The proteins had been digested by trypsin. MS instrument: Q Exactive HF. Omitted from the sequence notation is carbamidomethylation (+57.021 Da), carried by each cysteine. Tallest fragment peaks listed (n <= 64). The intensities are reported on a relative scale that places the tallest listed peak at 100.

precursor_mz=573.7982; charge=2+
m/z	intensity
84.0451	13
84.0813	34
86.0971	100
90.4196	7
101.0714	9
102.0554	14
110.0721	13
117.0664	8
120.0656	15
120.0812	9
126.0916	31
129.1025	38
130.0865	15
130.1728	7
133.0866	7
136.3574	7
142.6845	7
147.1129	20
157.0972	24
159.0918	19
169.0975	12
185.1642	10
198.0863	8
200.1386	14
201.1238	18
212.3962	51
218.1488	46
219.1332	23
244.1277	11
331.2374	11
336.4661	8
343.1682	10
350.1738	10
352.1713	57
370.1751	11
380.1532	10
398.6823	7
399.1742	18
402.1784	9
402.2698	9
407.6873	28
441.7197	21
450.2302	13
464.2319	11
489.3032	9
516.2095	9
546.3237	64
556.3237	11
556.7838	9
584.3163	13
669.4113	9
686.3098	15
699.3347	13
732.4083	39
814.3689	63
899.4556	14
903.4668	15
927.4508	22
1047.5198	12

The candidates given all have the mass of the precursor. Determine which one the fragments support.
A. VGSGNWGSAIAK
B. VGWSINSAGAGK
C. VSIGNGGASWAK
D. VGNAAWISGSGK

A

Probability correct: 99%
Fragment assignments: 84.0813 = imm K-NH3 | 86.0971 = imm L/I | 129.1025 = a2 | 130.0865 = y1-NH3 | 147.1129 = y1 | 157.0972 = b2 | 159.0918 = imm W | 200.1386 = y2-H2O | 201.1238 = y2-NH3 | 218.1488 = y2 | 244.1277 = b3 | 331.2374 = y3 | 402.1784 = int. WGSA | 402.2698 = y4 | 489.3032 = y5 | 546.3237 = y6 | 732.4083 = y7 | 903.4668 = y9 | 1047.5198 = y11